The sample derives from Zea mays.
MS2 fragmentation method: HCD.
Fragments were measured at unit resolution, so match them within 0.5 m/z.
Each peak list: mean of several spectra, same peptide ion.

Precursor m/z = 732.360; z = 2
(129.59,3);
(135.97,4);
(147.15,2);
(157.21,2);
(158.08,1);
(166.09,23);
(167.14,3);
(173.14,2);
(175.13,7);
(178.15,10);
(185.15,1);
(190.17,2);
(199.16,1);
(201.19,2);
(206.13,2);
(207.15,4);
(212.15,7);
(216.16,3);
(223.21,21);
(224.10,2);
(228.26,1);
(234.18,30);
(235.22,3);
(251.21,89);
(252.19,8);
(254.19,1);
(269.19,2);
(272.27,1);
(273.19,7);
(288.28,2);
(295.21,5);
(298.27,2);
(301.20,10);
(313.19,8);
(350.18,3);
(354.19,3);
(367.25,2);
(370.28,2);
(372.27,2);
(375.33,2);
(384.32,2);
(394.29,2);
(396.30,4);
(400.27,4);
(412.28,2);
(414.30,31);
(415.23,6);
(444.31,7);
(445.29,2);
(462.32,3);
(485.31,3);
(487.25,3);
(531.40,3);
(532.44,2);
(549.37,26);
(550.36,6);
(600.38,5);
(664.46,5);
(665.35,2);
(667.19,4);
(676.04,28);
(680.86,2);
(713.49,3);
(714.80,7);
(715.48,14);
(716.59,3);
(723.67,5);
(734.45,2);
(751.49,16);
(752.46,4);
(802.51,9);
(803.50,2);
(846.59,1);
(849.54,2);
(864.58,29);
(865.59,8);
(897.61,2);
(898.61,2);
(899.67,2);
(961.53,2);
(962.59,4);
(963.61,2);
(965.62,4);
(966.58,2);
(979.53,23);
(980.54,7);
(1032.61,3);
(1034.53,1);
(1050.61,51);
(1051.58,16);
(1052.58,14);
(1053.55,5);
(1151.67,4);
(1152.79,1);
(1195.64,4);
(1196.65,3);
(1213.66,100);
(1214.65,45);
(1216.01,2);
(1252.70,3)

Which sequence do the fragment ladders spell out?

Precursor: m/z 732.360; charge: 2+; neutral mass: 1462.705 Da.

y ions: C-terminus first, starting mass water plus a proton (19.018):
y1 175.13: +156.11 = R
y2 288.28: +113.15 = L/I
y3 375.33: +87.05 = S
y4 462.32: +86.99 = S
y5 549.37: +87.05 = S
y6 664.46: +115.09 = D
y7 751.49: +87.03 = S
y8 864.58: +113.09 = L/I
y9 979.53: +114.95 = D
y10 1050.61: +71.08 = A
y11 1213.66: +163.05 = Y
How far from the last y ion to MH+? 250.05 = a gap (could be C + F, or C + M(+15.99), or H + L/I, or S + Y, in either order)

b series, reading in from the N-terminus, initial value a proton (1.007):
b2 251.21: +250.20 = a gap (could be C + F, or C + M(+15.99), or H + L/I, or S + Y, in either order)
b3 414.30: +163.09 = Y
b4 485.31: +71.01 = A
b5 600.38: +115.07 = D
b6 713.49: +113.11 = L/I

So far the sequence reads [250.20 Da]YADLSDSSSLR, with masses in place of the unread parts. Mass does not tell L from I, so L stands for either.

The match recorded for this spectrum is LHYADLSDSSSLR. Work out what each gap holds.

- LH: calculated 250.143, observed 250.20
The peptide's calculated mass is 1462.705 Da.

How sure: 99%
Assignments:
- y1, 175.13
- a2, 223.21
- b2, 251.21
- y2, 288.28
- y3, 375.33
- b3-H2O, 396.30
- b3, 414.30
- b3 iso1, 415.23
- y4-H2O, 444.31
- y4, 462.32
- b4, 485.31
- y5-H2O, 531.40
- y5, 549.37
- y5 iso1, 550.36
- b5, 600.38
- y6, 664.46
- y6 iso1, 665.35
- y12++, 676.04
- b6, 713.49
- y7, 751.49
- y7 iso1, 752.46
- y8, 864.58
- y8 iso1, 865.59
- y9-H2O, 961.53
- y9-NH3, 962.59
- y9-NH3 iso1, 963.61
- y9, 979.53
- y9 iso1, 980.54
- y10-H2O, 1032.61
- y10, 1050.61
- y10 iso1, 1051.58
- y11-H2O, 1195.64
- y11, 1213.66
- y11 iso1, 1214.65